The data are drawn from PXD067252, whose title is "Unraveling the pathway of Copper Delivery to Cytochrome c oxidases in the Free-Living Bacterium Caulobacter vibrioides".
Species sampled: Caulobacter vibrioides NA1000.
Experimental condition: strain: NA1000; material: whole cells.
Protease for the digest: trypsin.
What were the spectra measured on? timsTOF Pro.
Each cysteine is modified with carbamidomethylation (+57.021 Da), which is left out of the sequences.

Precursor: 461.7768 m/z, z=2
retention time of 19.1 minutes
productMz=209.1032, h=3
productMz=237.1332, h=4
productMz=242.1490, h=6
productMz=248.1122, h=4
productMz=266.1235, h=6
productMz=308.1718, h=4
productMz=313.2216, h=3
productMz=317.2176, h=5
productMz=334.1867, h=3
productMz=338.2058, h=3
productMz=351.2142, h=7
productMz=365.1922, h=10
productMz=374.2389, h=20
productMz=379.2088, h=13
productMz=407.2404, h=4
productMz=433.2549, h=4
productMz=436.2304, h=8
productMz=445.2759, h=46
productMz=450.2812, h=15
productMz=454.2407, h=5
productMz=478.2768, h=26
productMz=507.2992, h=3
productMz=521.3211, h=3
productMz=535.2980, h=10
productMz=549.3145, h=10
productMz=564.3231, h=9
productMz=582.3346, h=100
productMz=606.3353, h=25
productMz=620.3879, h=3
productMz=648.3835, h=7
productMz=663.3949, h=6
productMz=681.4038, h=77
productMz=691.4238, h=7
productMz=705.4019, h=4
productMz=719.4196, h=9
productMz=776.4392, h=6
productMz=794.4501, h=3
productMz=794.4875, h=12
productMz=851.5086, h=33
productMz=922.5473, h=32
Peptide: AGIVHAGIGK
ID confidence: secure, 99%
Modified residues: none
Chemical formula: C41H71N13O11
Calculated mass: 921.5396 Da
Mass error: -0.6 ppm
Intensity explained: 85%
Measured neutral mass: 921.539 Da
Peak annotations: y3 = 317.2176 | y4 = 374.2389 | y5 = 445.2759 | y6 = 582.3346 | y7 = 681.4038 | y8 = 794.4875 | y9 = 851.5086 | b3 = 242.1490 | b5 = 478.2768 | b6 = 549.3145 | b7 = 606.3353 | b8 = 719.4196 | b9 = 776.4392 | a5 = 450.2812 | a6 = 521.3211 | a8 = 691.4238 | p = 922.5473 | HA internal = 209.1032 | VH internal = 237.1332 | HAG internal = 266.1235 | VHA internal = 308.1718 | VHAG internal = 365.1922 | HAGI internal = 379.2088 | GIVH internal = 407.2404